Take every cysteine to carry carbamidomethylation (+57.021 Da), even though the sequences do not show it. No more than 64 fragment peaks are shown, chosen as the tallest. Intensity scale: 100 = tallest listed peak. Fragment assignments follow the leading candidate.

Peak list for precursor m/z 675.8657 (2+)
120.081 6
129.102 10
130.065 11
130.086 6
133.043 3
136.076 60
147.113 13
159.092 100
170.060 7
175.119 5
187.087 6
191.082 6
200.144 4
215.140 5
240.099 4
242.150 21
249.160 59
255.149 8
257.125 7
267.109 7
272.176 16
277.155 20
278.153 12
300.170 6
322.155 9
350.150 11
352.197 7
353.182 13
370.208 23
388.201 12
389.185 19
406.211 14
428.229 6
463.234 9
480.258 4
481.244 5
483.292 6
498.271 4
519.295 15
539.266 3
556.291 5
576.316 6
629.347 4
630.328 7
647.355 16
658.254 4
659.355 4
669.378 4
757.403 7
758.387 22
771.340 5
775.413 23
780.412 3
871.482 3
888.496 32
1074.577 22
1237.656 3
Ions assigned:
ion	m/z
y1-H2O	129.102
y1-NH3	130.086
Imm-Y	136.076
y1	147.113
Imm-W	159.092
LQ internal	242.150
a2	249.160
QQ internal	257.125
WL-CO internal	272.176
b2	277.155
y2	278.153
WL internal	300.170
YW-CO internal	322.155
YW internal	350.150
LQQ internal	370.208
y3-H2O	388.201
y3-NH3	389.185
y3	406.211
WLQ internal	428.229
b3	463.234
LQQL internal	483.292
y4	519.295
WLQQ internal	556.291
b4	576.316
y5-NH3	630.328
y5	647.355
y6-NH3	758.387
y6	775.413
y7	888.496
y8	1074.577
Best candidate: LYWLQQLQMK - high
Matched intensity: 80% | Backbone bonds with an ion: 8 of 9 | Taxon: Homo sapiens | Observed mass: 1349.717 Da | Order taken from the database: L1-Y2

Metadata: Sample from Homo sapiens. Experimental condition: clinical group: histologically normal; time: adult; material: monocytes; extract: basic reversed-phase peptide fractionation; method: basic reversed-phase fractionation, LTQ Orbitrap Elite; fraction: 07. Ions fragmented via HCD.